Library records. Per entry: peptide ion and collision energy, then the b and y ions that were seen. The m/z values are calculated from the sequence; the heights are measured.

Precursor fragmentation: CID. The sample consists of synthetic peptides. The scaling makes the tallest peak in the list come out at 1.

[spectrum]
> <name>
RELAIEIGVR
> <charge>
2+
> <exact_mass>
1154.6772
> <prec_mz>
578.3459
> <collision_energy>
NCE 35
Peak m/z  norm. int.  Annotation
175.119  0.100  y_1
274.187  0.010  y_2
286.151  0.050  b_2
331.209  0.030  y_3
399.235  0.030  b_3
413.245  0.010  b_7^2
441.756  0.030  b_8^2
444.293  0.960  y_4
470.272  0.070  b_4
573.336  0.040  y_5
583.356  0.070  b_5
686.420  0.070  y_6
712.399  1.000  b_6
757.457  0.120  y_7
825.483  0.170  b_7
870.541  0.260  y_8
882.504  0.240  b_8
981.573  0.320  b_9
999.583  0.310  y_9

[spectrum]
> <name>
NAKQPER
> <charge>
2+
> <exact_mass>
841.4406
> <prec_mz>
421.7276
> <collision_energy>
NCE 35
Peak m/z  norm. int.  Annotation
175.119  0.180  y_1
186.087  0.080  b_2
304.162  0.010  y_2
314.182  0.140  b_3
329.188  0.730  y_5^2
364.706  0.240  y_6^2
401.214  1.000  y_3
442.241  0.280  b_4
529.273  1.000  y_4
657.368  0.370  y_5
668.336  0.100  b_6
728.405  0.020  y_6

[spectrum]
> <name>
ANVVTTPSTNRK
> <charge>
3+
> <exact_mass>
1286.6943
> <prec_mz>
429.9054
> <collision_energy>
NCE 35
Peak m/z  norm. int.  Annotation
186.087  0.200  b_2
285.156  0.150  b_3
351.698  0.030  y_6^2
384.224  0.040  b_4
402.222  0.030  y_7^2
452.746  0.480  y_8^2
502.280  1.000  y_9^2
551.814  0.500  y_10^2
608.836  0.040  y_11^2

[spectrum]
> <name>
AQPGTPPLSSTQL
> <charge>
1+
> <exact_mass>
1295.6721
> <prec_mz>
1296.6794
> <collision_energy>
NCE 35
Peak m/z  norm. int.  Annotation
745.409  0.020  y_7
762.414  0.020  b_8
842.462  0.430  y_8
849.446  0.020  b_9
936.479  0.010  b_10
943.509  0.020  y_9
1000.531  0.020  y_10
1037.526  0.020  b_11
1097.584  1.000  y_11
1165.585  0.060  b_12